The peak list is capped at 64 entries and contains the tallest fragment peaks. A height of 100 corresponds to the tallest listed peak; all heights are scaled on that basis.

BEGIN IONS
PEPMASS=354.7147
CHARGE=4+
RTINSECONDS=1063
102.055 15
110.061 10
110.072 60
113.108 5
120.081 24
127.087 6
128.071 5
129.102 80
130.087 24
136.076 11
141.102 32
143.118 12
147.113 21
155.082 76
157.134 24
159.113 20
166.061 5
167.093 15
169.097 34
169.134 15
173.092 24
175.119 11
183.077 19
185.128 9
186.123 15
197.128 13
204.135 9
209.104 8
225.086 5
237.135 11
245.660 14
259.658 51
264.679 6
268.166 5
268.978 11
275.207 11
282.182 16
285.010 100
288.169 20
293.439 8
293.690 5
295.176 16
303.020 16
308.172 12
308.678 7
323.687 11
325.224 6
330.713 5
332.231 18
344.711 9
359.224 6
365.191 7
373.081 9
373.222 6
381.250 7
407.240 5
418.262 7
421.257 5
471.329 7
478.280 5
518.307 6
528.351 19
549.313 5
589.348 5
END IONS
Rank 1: EAPAIVHAVPVK[Carbamidomethyl]K
Estimated confidence: 40%
Alternative assignments: none found
Precursor neutral mass: 1414.830 Da
Annotation: 129.10 y1-H2O; 110.07 immonium H; 130.09 y1-NH3; 173.09 a2; 147.11 y1; 528.35 y4; 183.08 b2-H2O; 332.23 y2; 102.06 a1; 418.26 y7++; 264.68 y4++

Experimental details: Digestion: trypsin. Fragmentation = HCD.